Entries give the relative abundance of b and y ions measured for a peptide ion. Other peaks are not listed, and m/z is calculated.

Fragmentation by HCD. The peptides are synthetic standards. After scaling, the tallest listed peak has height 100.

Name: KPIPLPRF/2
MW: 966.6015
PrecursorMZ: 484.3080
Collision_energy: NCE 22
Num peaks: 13
166.086 3 y1
226.155 14 b2
315.192 8 y5²⁺
339.239 48 b3
371.734 4 y6²⁺
401.769 4 b7²⁺
419.240 2 y3
420.261 24 y7²⁺
532.324 1 y4
549.376 2 b5
629.377 100 y5
742.461 20 y6
839.514 44 y7

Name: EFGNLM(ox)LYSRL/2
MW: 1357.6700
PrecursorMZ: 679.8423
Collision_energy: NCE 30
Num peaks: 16
277.118 17 b2
288.203 16 y2
334.140 3 b3
375.235 64 y3
399.713 5 y6²⁺
448.183 8 b4
456.255 9 y7²⁺
538.298 100 y4
541.787 3 y9²⁺
561.267 9 b5
615.321 8 y10²⁺
651.382 99 y5
798.418 85 y6
911.502 37 y7
1025.545 12 y8
1082.566 38 y9

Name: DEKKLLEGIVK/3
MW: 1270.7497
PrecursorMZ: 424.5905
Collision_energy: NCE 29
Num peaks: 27
147.113 100 y1
245.077 36 b2
246.181 52 y2
307.679 13 b5²⁺
329.710 13 y6²⁺
359.265 7 y3
364.221 20 b6²⁺
373.172 7 b3
386.252 80 y7²⁺
416.287 100 y4
428.742 10 b7²⁺
450.300 21 y8²⁺
457.253 15 b8²⁺
501.267 15 b4
513.795 25 b9²⁺
514.347 82 y9²⁺
545.329 98 y5
563.329 10 b10²⁺
578.869 11 y10²⁺
614.351 21 b5
658.413 31 y6
727.435 7 b6
771.497 16 y7
856.477 3 b7
899.592 8 y8
913.499 11 b8
1026.583 15 b9

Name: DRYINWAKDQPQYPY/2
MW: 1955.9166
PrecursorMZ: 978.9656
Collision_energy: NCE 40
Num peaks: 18
182.081 5 y1
272.135 15 b2
279.134 100 y2
435.199 10 b3
442.197 14 y3
548.283 11 b4
581.786 12 b9²⁺
645.815 4 b10²⁺
648.306 2 y10²⁺
662.326 35 b5
694.341 5 b11²⁺
758.371 2 b12²⁺
848.405 24 b6
919.442 39 b7
1047.537 21 b8
1162.564 52 b9
1290.623 12 b10
1515.734 2 b12

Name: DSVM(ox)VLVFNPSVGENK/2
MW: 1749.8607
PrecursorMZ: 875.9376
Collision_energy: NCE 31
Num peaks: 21
147.113 4 y1
203.066 5 b2
261.156 14 y2
302.135 29 b3
390.198 2 y3
447.220 49 y4
449.170 76 b4
546.288 21 y5
548.238 44 b5
633.320 14 y6
661.323 32 b6
725.374 1 y13²⁺
730.373 97 y7
760.391 13 b7
844.416 54 y8
907.459 4 b8
991.484 100 y9
1090.553 81 y10
1203.637 69 y11
1302.705 21 y12
1449.741 4 y13

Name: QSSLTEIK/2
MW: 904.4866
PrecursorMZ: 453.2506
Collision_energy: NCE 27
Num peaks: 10
147.113 34 y1
216.098 9 b2
260.197 55 y2
302.189 2 y5²⁺
345.705 5 y6²⁺
389.239 18 y3
490.287 100 y4
603.371 23 y5
690.403 45 y6
777.435 20 y7